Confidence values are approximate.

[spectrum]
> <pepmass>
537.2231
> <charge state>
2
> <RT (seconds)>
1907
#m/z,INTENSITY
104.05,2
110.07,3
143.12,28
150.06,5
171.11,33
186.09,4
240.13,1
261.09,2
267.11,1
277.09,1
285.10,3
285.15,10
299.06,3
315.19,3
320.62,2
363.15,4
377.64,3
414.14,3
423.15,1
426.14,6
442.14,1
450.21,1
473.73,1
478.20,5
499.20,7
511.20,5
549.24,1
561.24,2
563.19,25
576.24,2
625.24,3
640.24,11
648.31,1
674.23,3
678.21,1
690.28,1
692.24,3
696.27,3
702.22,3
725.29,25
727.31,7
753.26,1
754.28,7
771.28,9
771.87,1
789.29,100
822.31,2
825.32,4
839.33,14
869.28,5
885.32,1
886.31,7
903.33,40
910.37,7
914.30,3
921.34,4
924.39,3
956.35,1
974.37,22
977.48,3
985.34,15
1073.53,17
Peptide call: VANPEHM[Oxidation]EM, 0.99
Monoisotopic mass: 1072.4318 Da | Error: -0.1 ppm | Bond coverage: 7 of 8 | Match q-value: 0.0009 | Species: Homo sapiens
Peak identities: 789.29 is y6; 903.33 is y7; 171.11 is b2; 143.12 is a2; 725.29 is y6-64; 563.19 is y4; 974.37 is y8; 839.33 is y7-64; 640.24 is int PEHM[Oxidation]E; 285.15 is b3; 771.28 is y6-18; 499.20 is y4-64; 886.31 is y7-17; 910.37 is y8-64; 426.14 is y3; 511.20 is int PEHM[Oxidation]; 150.06 is y1; 478.20 is int NPEH; 186.09 is int AN; 414.14 is int EHM[Oxidation]; 110.07 is H immonium; 285.10 is int HM[Oxidation]; 924.39 is b8; 674.23 is y5-18; 692.24 is y5; 261.09 is y2-18; 104.05 is M immonium; 885.32 is y7-18; 648.31 is b6; 267.11 is int EH; 277.09 is int M[Oxidation]E

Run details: The sample was taken from Homo sapiens. The sample: strain: CD4.221 HLA-C*03:03 transfectant; material: B cell line cells; treatment: HIV-1 NL4-3 infection; extract: HLA class I-bound peptides (W6/32 immunoprecipitation). There was no protease digestion in this experiment. Which instrument? Orbitrap Fusion Lumos.